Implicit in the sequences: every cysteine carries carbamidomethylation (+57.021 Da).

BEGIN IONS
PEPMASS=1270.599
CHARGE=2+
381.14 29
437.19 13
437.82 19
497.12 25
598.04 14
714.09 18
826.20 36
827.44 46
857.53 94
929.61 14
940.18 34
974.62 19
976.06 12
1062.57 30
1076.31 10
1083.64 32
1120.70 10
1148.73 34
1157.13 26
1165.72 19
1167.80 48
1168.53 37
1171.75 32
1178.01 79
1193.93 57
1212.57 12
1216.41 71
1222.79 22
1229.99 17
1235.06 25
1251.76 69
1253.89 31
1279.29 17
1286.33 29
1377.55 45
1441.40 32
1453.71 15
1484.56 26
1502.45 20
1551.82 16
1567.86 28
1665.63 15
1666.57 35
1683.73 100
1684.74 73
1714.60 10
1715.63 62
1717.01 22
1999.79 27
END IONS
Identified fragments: 857.53 -> y9, 1567.86 -> y15, 1714.60 -> y16 +F, 1999.79 -> y19 +TAI, 1178.01 -> y22^2 +GHC, 381.14 -> b4, 826.20 -> b8, 1683.73 -> b15, 1083.64 -> b10-H2O, 1502.45 -> b14-H2O, 1665.63 -> b15-H2O, 1684.74 -> b15 isotope
Shortlist: {"VSGHCTAIFQCDGSYPSVSGAVLK": "90%"}
Modifications: only the fixed ones
Formula: C109H170N30O36S2
Theoretical neutral mass: 2539.1835 Da
Backbone bonds with an ion: 6 of 23
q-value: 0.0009
Observed mass: 2539.183 Da
Order not shown by the fragments: V1-S2, G3-H4, T6-I8, Q10-Y15, P16-K24

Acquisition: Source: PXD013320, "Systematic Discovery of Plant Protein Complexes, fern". Species sampled: Ceratopteris richardii. Experimental condition: run type: fraction series; material: frond extract; extract: native extract, size exclusion chromatography. The peptides result from digestion with trypsin. The peptides were measured on Orbitrap Fusion. Fragment masses are of low resolution, good to about 0.5 m/z.